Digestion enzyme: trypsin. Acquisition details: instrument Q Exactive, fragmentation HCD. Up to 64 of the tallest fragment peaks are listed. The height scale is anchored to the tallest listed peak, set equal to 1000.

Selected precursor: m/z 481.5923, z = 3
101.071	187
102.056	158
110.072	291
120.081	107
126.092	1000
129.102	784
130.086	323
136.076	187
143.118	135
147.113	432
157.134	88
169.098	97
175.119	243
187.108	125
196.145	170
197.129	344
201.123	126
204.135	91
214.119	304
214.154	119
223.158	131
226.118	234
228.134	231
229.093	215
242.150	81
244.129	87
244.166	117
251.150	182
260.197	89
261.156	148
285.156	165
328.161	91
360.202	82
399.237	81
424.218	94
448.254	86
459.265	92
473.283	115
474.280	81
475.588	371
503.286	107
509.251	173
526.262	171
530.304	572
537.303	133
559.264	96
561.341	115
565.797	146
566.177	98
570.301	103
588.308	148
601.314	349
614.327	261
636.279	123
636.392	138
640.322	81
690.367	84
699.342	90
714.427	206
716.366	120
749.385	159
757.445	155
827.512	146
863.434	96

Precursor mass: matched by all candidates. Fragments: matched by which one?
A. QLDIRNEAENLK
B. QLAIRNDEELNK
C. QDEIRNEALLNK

Answer: B
Count the b and y ions that match: 5 for A, 7 for B and 3 for C.

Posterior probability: 99%
Labelled peaks:
m/z 147.113: y1
m/z 261.156: y2
m/z 503.286: y4
m/z 509.251: y8++
m/z 565.797: y9++
m/z 601.314: y10++
m/z 242.150: b2
m/z 129.102: y1-H2O
m/z 130.086: y1-NH3
m/z 244.129: y2-NH3
m/z 526.262: b9-H2O++
m/z 640.322: b11-NH3++
m/z 101.071: a1
m/z 214.154: a2
m/z 475.588: p-H2O+++
m/z 102.056: Imm-E